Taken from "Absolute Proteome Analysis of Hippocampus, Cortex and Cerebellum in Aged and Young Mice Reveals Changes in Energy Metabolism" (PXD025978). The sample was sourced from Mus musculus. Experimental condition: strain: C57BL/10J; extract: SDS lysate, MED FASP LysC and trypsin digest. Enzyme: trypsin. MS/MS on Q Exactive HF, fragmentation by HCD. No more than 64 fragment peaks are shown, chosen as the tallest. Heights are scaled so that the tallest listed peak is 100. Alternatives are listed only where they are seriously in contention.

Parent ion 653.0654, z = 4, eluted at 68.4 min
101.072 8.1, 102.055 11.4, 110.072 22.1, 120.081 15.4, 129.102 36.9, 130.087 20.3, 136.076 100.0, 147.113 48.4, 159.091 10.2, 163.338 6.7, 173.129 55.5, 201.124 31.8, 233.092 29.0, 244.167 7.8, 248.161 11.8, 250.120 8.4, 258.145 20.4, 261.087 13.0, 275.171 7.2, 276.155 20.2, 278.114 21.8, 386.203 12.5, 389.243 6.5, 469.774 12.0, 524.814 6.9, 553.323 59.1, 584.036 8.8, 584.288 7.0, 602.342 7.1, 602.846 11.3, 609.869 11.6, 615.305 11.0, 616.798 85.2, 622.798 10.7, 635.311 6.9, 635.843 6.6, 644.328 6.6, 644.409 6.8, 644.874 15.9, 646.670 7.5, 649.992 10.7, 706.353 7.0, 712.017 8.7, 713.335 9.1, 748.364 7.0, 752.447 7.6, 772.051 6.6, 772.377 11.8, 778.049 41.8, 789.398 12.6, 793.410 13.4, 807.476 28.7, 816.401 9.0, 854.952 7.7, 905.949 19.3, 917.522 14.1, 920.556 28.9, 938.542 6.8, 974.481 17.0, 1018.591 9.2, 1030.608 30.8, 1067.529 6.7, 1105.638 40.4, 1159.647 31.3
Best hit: YNPTWHCIVGRNFGSYVTHETK
Probability correct: 0.90
Chemical formula: C118H169N33O33S; Calculated monoisotopic mass: 2608.2281 Da; Share of listed intensity explained: 38%; Backbone bonds with an ion: 8 of 21; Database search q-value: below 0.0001; Order taken from the database: Y1-N2, P3-T4, C7-V9, G10-V17, T18-E20
Marked peaks: 102.055 E immonium; 110.072 H immonium; 120.081 F immonium; 129.102 y1-H2O; 130.087 y1-NH3; 136.076 Y immonium; 147.113 y1; 159.091 W immonium; 248.161 y2; 250.120 a2; 261.087 b2-NH3; 278.114 b2; 615.305 y5; 649.992 y17+++; 712.017 y18+++; 748.364 y13++; 778.049 y20+++; 789.398 y14-NH3++; 905.949 y16++; 974.481 y17++; 1067.529 y18++
Another precursor seems to contribute: SLGQIYRVLEK, 2+, precursor 653.38. Ions: 201.124 b2; 258.145 b3; 276.155 y2; 386.203 b4; 389.243 y3; 644.409 y5; 807.476 y6; 917.522 b8; 920.556 y7; 1030.608 b9; 1105.638 y9; 1159.647 b10